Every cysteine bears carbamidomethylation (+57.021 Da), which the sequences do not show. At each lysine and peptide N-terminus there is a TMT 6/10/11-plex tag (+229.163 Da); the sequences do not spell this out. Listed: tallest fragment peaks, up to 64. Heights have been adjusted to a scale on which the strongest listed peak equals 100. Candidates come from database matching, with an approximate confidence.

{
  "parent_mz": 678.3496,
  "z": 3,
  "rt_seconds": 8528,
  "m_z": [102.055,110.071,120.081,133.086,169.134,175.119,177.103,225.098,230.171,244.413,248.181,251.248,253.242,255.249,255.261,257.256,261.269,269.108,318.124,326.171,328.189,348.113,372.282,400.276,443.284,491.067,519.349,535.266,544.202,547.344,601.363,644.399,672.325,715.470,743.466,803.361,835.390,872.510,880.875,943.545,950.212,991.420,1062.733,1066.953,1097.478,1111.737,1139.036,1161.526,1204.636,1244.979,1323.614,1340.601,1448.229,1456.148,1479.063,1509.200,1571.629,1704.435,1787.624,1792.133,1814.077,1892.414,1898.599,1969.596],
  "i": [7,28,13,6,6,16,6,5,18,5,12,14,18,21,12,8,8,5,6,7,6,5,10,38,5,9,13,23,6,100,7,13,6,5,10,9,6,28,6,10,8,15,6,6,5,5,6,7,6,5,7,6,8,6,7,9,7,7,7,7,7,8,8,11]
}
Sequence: GLFPVEAVGMMHSICR - secure, 99%
Mods: only the fixed ones
Theoretical neutral mass: 2032.0259 Da
Precursor error: +0.5 ppm
Matched intensity: 55%
Bonds covered: 11 of 15
Measured neutral mass: 2032.027 Da
Peaks accounted for: 102.055 is imm(E) | 110.071 is imm(H) | 120.081 is imm(F) | 175.119 is y1 | 225.098 is internal HS | 230.171 is whole tag | 269.108 is internal MH | 318.124 is y2-NH3 | 326.171 is internal PVE | 372.282 is a2 | 400.276 is b2 | 519.349 is a3 | 535.266 is y4 | 547.344 is b3 | 644.399 is b4 | 672.325 is y5 | 715.470 is a5 | 743.466 is b5 | 803.361 is y6 | 872.510 is b6 | 943.545 is b7 | 991.420 is y8 | 1161.526 is y10

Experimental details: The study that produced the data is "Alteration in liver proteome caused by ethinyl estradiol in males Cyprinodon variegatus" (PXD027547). Sample: Cyprinodon variegatus. Recorded for this sample: run type: fraction series; material: liver; sex: male; TMT mix: 5 ethinyl estradiol 100 ng/L pools and 5 solvent control (DMSO) pools; time: 7 days exposure. The peptides come from proteins digested with trypsin. Measurements were performed with LTQ Orbitrap Elite as the instrument.